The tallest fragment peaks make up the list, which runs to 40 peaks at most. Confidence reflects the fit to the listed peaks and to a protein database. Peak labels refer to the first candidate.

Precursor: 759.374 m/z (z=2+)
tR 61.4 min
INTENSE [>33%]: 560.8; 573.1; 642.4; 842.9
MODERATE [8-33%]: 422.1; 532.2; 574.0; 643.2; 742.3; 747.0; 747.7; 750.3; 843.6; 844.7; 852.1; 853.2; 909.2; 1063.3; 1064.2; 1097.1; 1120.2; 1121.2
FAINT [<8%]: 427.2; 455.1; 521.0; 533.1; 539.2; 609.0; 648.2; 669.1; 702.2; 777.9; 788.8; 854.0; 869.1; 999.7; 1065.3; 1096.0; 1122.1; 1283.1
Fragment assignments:
422.1  y4
521.0  y5
852.1  y8
909.2  y9
1063.3  y11
532.2  y11^2
1120.2  y12
560.8  y12^2
642.4  y13^2
609.0  b6
648.2  b7-18
750.3  precursor-18^2
1121.2  y12 13C
Top hit: SFYGPGGPYAVFAGK
Probability correct: 0.99
Chemical formula: C74H100N16O19
Theoretical neutral mass: 1516.7351 Da
Matched intensity: 46%
Backbone bonds with an ion: 7 of 14
Precursor neutral mass: 1516.733 Da

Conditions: Proteolysis: trypsin. The technique used to fragment the peptides was CID. Fragment tolerance: 0.5 m/z.